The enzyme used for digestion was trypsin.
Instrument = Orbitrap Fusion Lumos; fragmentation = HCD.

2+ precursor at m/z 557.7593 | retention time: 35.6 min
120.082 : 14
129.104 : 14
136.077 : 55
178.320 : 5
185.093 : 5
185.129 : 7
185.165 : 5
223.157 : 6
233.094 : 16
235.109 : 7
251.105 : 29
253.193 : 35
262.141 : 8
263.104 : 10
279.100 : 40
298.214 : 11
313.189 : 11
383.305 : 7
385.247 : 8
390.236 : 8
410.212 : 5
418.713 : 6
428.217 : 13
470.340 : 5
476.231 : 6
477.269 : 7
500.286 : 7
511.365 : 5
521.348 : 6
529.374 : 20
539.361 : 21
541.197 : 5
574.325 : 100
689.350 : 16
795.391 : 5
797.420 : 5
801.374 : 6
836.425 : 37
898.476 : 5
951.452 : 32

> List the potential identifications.
1. YDFDPSKDK, near certain, 99%

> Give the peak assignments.
immonium F: 120.082
y1-H2O: 129.104
immonium Y: 136.077
int PS: 185.093
int DF-CO: 235.109
a2: 251.105
y2: 262.141
int DF: 263.104
b2: 279.100
int PSK: 313.189
y3: 390.236
y7^2: 418.713
int DPSK: 428.217
y8^2: 476.231
y4: 477.269
b4: 541.197
y5: 574.325
y6: 689.350
y7: 836.425
y8: 951.452

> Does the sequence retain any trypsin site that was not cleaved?
Cleavage did not occur after K7; the total is 1.